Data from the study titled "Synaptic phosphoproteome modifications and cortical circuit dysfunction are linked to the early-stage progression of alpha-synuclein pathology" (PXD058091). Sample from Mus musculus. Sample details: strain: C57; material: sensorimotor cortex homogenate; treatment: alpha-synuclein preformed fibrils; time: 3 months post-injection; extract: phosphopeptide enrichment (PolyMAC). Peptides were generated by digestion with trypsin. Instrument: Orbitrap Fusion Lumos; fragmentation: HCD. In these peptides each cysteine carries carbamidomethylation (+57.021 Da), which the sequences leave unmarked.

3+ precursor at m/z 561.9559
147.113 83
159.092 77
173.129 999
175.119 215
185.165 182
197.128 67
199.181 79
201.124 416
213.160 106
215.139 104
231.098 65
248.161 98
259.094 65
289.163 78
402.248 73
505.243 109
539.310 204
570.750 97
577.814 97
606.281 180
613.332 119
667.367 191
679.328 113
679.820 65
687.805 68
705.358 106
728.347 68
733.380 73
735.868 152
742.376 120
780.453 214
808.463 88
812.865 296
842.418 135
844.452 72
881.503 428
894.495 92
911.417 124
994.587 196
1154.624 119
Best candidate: SIEEACLTLQHLNR, 99%
Modified residues: only the fixed ones
Molecular formula: C70H118N22O24S
Calculated monoisotopic mass: 1682.8410 Da
Precursor mass error: +2.9 ppm
Explained intensity: 60%
Cleavages seen: 11 of 13
From protein: Microtubule-associated protein 1A (Map1a, Q9QYR6)
Species: Mus musculus
Peak identities: 173.129: a2, 175.119: y1, 197.128: LT-H2O internal, 201.124: b2, 215.139: LT internal, 231.098: EE-CO internal, 259.094: EE internal, 289.163: y2, 402.248: y3, 539.310: y4, 577.814: y9++, 613.332: y10++, 667.367: y5, 742.376: y12++, 780.453: y6, 881.503: y7, 994.587: y8, 1154.624: y9